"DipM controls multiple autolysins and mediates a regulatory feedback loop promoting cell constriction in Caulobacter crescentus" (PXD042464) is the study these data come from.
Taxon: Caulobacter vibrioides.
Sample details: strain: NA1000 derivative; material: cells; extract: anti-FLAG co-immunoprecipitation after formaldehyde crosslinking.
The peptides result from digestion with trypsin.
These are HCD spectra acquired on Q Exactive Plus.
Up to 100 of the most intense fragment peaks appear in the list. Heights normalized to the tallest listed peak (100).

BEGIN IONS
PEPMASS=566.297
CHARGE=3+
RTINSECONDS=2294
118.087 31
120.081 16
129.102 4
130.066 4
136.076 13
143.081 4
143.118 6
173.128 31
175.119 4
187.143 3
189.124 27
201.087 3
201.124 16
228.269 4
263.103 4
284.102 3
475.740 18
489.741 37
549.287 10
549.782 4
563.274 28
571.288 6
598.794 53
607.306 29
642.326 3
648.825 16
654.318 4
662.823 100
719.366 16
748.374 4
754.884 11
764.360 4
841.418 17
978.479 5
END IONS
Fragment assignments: y1 118.087 | y2 189.124 | b5 571.288 | b6 642.326 | b9 841.418 | b10 978.479 | b10 2+ 489.741 | b11 2+ 563.274 | b12 2+ 598.794 | b13 2+ 662.823 | b14 2+ 719.366 | b15 2+ 754.884 | b13-NH3 2+ 654.318 | internal-AA 143.081 | Imm-F 120.081
Assignment: LRDADAAAGHFAQIAAV
Estimated confidence: 0.99
Modifications: none; Theoretical neutral mass: 1695.8693 Da; Explained intensity: 67%; Bond coverage: 10 of 16; Neutral mass: 1695.869 Da; Order not shown by the fragments: L1-D5, A7-G9